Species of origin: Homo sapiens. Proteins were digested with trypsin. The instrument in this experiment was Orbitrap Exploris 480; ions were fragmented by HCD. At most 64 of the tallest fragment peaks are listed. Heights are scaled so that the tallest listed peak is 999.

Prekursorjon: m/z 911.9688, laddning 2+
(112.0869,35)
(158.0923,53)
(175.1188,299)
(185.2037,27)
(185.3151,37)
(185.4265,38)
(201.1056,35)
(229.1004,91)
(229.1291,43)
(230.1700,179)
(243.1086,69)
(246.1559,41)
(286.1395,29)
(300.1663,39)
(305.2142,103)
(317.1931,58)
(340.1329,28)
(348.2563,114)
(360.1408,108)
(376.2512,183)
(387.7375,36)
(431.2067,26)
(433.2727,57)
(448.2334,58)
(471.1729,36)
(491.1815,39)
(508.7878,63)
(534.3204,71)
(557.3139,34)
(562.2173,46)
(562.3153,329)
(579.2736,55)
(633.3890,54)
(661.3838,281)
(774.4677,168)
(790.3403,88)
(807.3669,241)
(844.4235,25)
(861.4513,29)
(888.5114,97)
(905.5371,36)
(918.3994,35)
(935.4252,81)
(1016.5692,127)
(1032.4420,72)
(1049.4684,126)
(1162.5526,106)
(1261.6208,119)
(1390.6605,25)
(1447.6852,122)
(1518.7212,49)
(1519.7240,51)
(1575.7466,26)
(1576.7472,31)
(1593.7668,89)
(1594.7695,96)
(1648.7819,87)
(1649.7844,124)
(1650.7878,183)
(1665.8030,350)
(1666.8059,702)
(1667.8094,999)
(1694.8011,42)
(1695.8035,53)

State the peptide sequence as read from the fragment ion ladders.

The uncharged mass of the precursor at m/z 911.9688 (2+) is 1821.923 Da.

y fragments, read from the C-terminus, starting with one water and one proton (19.018):
y1 175.1188: +156.1010 = R
y2 246.1559: +71.0371 = A
y3 317.1931: +71.0372 = A
y4 448.2334: +131.0403 = M
y5 579.2736: +131.0402 = M
y7 807.3669: +228.0933 = a gap that may be D + L/I, or E + V, or M + P, or N + N (this step gives no order)
y8 935.4252: +128.0583 = Q
y9 1049.4684: +114.0432 = N
y10 1162.5526: +113.0842 = L/I
y11 1261.6208: +99.0682 = V
y12 1390.6605: +129.0397 = E
y13 1447.6852: +57.0247 = G
Step from the final y ion to the whole peptide (MH+): 375.25 = A with the terminal +304.21

b ladder from the N-terminus, baseline proton = 1.007:
b1 376.2512: +375.2439 = A with the terminal +304.21
b2 433.2727: +57.0215 = G
b3 562.3153: +129.0426 = E
b4 661.3838: +99.0685 = V
b5 774.4677: +113.0839 = L/I
b6 888.5114: +114.0437 = N
b7 1016.5692: +128.0578 = Q

Combined: (+304.21)-AGEVLNQ<228.0933>MMAAR. These steps give only the mass of each gap. L stands for leucine or isoleucine, which have the same mass.

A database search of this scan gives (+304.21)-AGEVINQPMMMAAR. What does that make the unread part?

228.0933: PM, 228.093 by calculation
The whole peptide comes to 1821.922 Da, against 1821.923 measured.

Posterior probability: 0.99
Peak assignments: 112.0869 R-17 immonium; 158.0923 y1-17; 175.1188 y1; 201.1056 int PM-28; 229.1004 int PM; 229.1291 y2-17; 243.1086 int NQ; 246.1559 y2; 286.1395 int GEV; 300.1663 y3-17; 305.2142 whole tag; 317.1931 y3; 348.2563 a1; 360.1408 int PMM; 376.2512 b1; 431.2067 y4-17; 433.2727 b2; 448.2334 y4; 491.1815 int PMMM; 534.3204 a3; 562.2173 int PMMMA; 562.3153 b3; 579.2736 y5; 633.3890 a4; 661.3838 b4; 774.4677 b5; 790.3403 y7-17; 807.3669 y7; 888.5114 b6; 918.3994 y8-17; 935.4252 y8; 1016.5692 b7; 1032.4420 y9-17; 1049.4684 y9; 1162.5526 y10; 1261.6208 y11; 1390.6605 y12; 1447.6852 y13